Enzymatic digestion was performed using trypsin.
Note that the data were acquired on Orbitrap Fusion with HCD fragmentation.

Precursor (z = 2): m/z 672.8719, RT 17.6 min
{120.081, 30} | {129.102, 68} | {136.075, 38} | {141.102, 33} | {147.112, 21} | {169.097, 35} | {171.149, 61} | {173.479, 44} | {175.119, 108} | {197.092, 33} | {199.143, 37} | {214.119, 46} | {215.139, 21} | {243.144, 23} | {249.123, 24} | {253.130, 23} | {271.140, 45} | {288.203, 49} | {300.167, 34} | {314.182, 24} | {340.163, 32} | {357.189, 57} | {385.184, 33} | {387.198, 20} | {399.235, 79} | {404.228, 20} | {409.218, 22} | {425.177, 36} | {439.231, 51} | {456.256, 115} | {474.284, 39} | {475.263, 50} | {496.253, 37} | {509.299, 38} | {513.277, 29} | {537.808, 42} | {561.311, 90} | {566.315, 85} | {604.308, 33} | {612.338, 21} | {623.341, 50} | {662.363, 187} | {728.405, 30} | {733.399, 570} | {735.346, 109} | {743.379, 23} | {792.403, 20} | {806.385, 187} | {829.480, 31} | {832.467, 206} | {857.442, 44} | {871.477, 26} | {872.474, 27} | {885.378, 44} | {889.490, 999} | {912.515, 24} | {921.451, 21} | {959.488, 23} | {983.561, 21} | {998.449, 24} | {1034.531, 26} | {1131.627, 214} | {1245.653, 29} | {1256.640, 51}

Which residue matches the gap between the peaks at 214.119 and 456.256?
With a residue mass of 242.138, lysine (K) with a diglycine remnant of ubiquitin matches the gap of 242.137.

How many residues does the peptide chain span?
11 residues long.

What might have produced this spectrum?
{"VNK[+114.0429]GVATSWLR": 0.99}

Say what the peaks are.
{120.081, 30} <?> | {129.102, 68} <?> | {136.075, 38} <?> | {141.102, 33} <?> | {147.112, 21} <?> | {169.097, 35} <?> | {171.149, 61} <?> | {173.479, 44} <?> | {175.119, 108} <y1> | {197.092, 33} <b2-17> | {199.143, 37} <?> | {214.119, 46} <b2> | {215.139, 21} <?> | {243.144, 23} <?> | {249.123, 24} <?> | {253.130, 23} <?> | {271.140, 45} <?> | {288.203, 49} <y2> | {300.167, 34} <int. K[+114.0429]G> | {314.182, 24} <?> | {340.163, 32} <?> | {357.189, 57} <int. NK[+114.0429]> | {385.184, 33} <?> | {387.198, 20} <?> | {399.235, 79} <int. K[+114.0429]GV> | {404.228, 20} <?> | {409.218, 22} <?> | {425.177, 36} <?> | {439.231, 51} <b3-17> | {456.256, 115} <b3> | {474.284, 39} <y3> | {475.263, 50} <?> | {496.253, 37} <b4-17> | {509.299, 38} <?> | {513.277, 29} <b4> | {537.808, 42} <?> | {561.311, 90} <y4> | {566.315, 85} <y9^2+> | {604.308, 33} <?> | {612.338, 21} <?> | {623.341, 50} <y10^2+> | {662.363, 187} <y5> | {728.405, 30} <?> | {733.399, 570} <y6> | {735.346, 109} <?> | {743.379, 23} <?> | {792.403, 20} <?> | {806.385, 187} <?> | {829.480, 31} <?> | {832.467, 206} <y7> | {857.442, 44} <?> | {871.477, 26} <?> | {872.474, 27} <?> | {885.378, 44} <?> | {889.490, 999} <y8> | {912.515, 24} <?> | {921.451, 21} <?> | {959.488, 23} <?> | {983.561, 21} <?> | {998.449, 24} <?> | {1034.531, 26} <?> | {1131.627, 214} <y9> | {1245.653, 29} <?> | {1256.640, 51} <?>